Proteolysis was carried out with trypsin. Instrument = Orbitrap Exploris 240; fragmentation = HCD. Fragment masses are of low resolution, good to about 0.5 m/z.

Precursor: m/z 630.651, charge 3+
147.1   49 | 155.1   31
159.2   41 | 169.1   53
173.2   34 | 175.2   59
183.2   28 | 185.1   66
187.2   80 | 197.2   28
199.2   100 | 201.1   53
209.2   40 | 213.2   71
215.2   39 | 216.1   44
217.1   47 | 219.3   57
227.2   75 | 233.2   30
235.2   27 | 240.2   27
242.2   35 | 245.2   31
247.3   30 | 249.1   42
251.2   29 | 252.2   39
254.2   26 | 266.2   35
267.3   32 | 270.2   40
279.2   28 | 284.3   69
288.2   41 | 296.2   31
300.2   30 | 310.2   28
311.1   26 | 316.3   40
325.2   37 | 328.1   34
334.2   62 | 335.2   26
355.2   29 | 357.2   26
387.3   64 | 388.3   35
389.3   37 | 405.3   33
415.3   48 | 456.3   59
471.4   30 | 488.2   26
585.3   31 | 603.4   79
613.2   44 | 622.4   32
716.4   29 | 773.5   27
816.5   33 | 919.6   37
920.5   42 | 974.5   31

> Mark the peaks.
147.1 (y1 +K) | 284.3 (y2 +H) | 355.2 (y3 +A) | 456.3 (y4 +T) | 603.4 (y5 +F) | 716.4 (y6 +I) | 773.5 (y7 +G) | 974.5 (y9 +SN) | 488.2 (y9^2) | 622.4 (y12^2 +GPD) | 187.2 (b2 +EG) | 334.2 (b3 +F) | 266.2 (y2-H2O) | 159.2 (a2) | 415.3 (b4-H2O or y12^3)

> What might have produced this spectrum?
1. EGFVITGPDSNGIFTAHK - 0.99

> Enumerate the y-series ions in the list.
y1, y2, y3, y4, y5, y6, y7, y9 and y12.